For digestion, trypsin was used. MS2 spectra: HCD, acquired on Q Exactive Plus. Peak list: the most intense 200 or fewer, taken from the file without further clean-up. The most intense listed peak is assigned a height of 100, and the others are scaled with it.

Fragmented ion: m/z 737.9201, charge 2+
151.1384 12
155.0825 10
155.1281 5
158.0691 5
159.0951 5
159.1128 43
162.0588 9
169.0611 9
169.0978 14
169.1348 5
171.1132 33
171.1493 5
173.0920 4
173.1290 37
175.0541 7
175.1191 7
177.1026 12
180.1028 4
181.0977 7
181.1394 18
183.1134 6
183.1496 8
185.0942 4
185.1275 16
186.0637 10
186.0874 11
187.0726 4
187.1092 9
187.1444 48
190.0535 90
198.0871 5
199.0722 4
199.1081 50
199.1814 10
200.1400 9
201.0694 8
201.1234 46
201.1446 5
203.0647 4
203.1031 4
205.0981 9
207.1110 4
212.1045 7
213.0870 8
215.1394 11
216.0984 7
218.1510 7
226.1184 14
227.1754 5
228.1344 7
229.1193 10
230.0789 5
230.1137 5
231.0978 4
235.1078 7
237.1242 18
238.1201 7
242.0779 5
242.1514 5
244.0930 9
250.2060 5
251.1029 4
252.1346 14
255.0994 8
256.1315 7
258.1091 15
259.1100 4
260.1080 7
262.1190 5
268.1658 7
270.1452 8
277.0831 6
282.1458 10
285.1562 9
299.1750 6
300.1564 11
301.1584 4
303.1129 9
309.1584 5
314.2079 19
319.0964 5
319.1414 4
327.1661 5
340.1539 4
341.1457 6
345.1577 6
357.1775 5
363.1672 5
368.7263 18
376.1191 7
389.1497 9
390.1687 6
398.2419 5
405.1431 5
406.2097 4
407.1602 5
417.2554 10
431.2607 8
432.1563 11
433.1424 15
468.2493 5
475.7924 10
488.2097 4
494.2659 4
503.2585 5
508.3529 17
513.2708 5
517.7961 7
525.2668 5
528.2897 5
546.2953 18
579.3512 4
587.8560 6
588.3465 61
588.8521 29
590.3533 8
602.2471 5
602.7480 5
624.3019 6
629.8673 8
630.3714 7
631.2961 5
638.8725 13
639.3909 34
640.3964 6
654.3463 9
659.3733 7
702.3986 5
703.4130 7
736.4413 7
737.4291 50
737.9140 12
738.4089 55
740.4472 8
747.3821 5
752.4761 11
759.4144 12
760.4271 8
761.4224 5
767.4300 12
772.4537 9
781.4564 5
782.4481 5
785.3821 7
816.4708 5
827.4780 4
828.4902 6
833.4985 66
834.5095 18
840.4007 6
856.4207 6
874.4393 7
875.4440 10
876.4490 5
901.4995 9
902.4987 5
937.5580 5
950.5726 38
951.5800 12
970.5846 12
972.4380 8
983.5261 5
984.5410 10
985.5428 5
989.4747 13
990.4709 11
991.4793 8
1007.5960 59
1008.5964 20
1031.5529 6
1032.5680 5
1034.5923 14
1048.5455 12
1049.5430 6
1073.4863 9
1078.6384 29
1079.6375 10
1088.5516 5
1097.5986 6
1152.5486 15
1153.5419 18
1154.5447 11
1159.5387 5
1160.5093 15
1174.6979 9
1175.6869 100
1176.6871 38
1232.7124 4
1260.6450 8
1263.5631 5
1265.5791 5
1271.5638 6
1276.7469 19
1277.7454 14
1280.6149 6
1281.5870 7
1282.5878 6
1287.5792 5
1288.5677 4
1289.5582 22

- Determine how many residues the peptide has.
  14 amino acid residues.

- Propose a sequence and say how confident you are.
  TPTPAGPTIMPLIR(+10.01) (99%)

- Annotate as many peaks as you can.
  {"185.1275": "y1", "508.3529": "y4", "639.3909": "y5", "752.4761": "y6", "950.5726": "y8", "475.7924": "y8^2", "1007.5960": "y9", "1078.6384": "y10", "1175.6869": "y11", "588.3465": "y11^2", "1276.7469": "y12", "638.8725": "y12^2", "199.1081": "b2", "300.1564": "b3", "468.2493": "b5", "525.2668": "b6", "629.8673": "y12-18^2", "181.0977": "b2-18", "282.1458": "b3-18", "171.1132": "a2", "226.1184": "int. PAG", "238.1201": "int. GPT-18", "252.1346": "int. TPA-18", "256.1315": "int. GPT", "270.1452": "int. TPA", "327.1661": "int. TPAG", "301.1584": "b3 isotope", "588.8521": "y11^2 isotope", "630.3714": "y12-18^2 isotope", "640.3964": "y5 isotope", "951.5800": "y8 isotope", "1008.5964": "y9 isotope", "1079.6375": "y10 isotope", "1176.6871": "y11 isotope", "1277.7454": "y12 isotope"}

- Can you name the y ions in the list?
  y1, y4, y5, y6, y8, y9, y10, y11 and y12.

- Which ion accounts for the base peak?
  Ion: y11. m/z: 1175.6869. Corresponds to the last 11 residues (PAGPTIMPLIR), charge 1+.